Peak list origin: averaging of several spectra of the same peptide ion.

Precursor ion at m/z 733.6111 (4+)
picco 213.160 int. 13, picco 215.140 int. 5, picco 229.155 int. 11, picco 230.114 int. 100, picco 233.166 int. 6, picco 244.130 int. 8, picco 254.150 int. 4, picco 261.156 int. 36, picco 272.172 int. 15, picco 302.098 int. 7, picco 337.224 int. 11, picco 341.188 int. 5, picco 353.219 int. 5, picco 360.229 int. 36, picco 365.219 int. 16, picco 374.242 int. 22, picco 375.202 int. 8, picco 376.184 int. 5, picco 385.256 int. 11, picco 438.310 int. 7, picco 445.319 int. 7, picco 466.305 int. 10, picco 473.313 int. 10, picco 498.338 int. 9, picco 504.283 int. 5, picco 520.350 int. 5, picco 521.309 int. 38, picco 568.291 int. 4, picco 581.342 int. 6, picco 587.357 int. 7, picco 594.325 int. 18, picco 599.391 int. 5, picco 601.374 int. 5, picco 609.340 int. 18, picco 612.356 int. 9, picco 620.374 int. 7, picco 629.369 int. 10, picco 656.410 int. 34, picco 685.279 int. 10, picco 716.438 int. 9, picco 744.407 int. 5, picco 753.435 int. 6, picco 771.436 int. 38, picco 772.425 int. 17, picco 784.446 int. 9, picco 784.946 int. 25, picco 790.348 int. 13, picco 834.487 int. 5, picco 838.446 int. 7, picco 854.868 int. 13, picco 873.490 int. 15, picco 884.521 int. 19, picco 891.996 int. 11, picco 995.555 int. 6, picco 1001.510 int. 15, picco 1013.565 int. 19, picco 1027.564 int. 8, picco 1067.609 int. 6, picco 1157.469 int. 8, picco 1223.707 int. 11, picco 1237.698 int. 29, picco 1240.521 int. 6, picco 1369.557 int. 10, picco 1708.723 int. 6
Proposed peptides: {"AQC[+305.0682]LAHDLPDPLEPLEIDGTLLPR": 0.99}
Mods: glutathionylation on C3 | Chemical formula: C126H203N33O43S2 | Monoisotopic mass: 2930.4154 Da | Share of listed intensity explained: 28% | Backbone bonds with an ion: 12 of 23 | Protein match: Glycerol-3-phosphate acyltransferase (plsB, P0A7A7) | Position in protein: 58-81 | Residues the ladder does not order: A1-L8, P9-D10, P11-L12, P14-L15, P23-R24
Explained peaks:
y2 272.17
y3 385.26
y4 498.34
y5 599.39
y6 656.41
y7 771.44
y8 884.52
y9 1013.57
y11 1223.71
y11++ 612.36
b8 1157.47
b10 1369.56
b10++ 685.28
b12++ 790.35
b13 1708.72
b13++ 854.87
y7-H2O 753.44
y9-H2O 995.56
int. PLEID 568.29

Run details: Source species: Escherichia coli. Spectra were acquired by HCD fragmentation.